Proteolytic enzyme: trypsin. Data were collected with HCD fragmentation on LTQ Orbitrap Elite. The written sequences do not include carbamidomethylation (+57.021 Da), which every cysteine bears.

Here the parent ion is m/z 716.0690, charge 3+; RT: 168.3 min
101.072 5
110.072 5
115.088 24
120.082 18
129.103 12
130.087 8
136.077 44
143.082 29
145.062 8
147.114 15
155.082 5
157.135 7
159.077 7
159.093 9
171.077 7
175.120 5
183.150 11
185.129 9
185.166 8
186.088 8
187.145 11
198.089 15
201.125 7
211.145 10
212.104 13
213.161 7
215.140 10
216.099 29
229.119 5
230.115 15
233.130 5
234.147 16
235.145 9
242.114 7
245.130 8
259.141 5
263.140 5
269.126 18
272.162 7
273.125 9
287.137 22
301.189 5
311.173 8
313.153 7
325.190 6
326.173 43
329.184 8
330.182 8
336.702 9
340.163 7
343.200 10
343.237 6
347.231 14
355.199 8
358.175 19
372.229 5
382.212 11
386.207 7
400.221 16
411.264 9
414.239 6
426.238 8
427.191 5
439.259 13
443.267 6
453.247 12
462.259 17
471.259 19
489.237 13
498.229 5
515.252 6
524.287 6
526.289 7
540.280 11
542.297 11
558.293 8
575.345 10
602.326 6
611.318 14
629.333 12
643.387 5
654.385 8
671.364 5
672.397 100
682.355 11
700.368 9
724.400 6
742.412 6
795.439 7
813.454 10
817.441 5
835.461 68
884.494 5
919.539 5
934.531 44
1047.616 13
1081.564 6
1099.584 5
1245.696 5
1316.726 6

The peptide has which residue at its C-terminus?
Lysine, K.

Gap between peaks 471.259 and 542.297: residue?
The interval measures 71.038 and matches alanine (A), residue mass 71.037.

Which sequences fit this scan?
AASGALASAIANTLVYPLDLSK
Est. probability: 99%

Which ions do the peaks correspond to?
672.397 -> y6; 835.461 -> y7; 136.077 -> immonium Y; 934.531 -> y8; 326.173 -> internal-PLD; 143.082 -> b2; 216.099 -> internal-NT; 115.088 -> a2; 287.137 -> b4; 358.175 -> b5; 471.259 -> b6; 269.126 -> b4-H2O; 462.259 -> y4; 234.147 -> y2; 400.221 -> internal-IANT; 198.089 -> internal-NT-H2O; 147.114 -> y1; 230.115 -> b3; 347.231 -> y3; 611.318 -> b8-H2O; 439.259 -> internal-PLDL; 489.237 -> internal-YPLD; 1047.616 -> y9; 212.104 -> b3-H2O; 629.333 -> b8; 129.103 -> y1-H2O; 453.247 -> b6-H2O; 682.355 -> b9-H2O; 183.150 -> internal-PL-CO; 542.297 -> b7; 187.145 -> internal-TL-CO; 813.454 -> b10; 215.140 -> internal-TL; 211.145 -> internal-PL; 343.200 -> internal-ALAS; 575.345 -> y5; 700.368 -> b9; 185.129 -> internal-AL; 336.702 -> y6^2; 235.145 -> internal-VY-CO; 145.062 -> internal-SG; 311.173 -> internal-NTL-H2O; 130.087 -> y1-NH3; 329.184 -> internal-NTL; 185.166 -> internal-LV-CO; 330.182 -> a5; 654.385 -> y6-H2O; 186.088 -> internal-AN; 272.162 -> internal-LAS; 157.135 -> internal-AL-CO; 795.439 -> b10-H2O; 201.125 -> internal-LS; 526.289 -> internal-PLDLS; 340.163 -> b5-H2O; 213.161 -> internal-LV; 159.077 -> internal-AS; 524.287 -> b7-H2O; 1081.564 -> b13-H2O; 443.267 -> a6; 1316.726 -> y12-NH3; 263.140 -> internal-VY; 229.119 -> internal-LD; 1099.584 -> b13; 884.494 -> b11; 259.141 -> a4

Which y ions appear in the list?
y1, y2, y3, y4, y5, y6, y7, y8 and y9.

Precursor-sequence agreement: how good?
The calculated m/z equals 716.0633; accordingly, the error equals +7.9 ppm.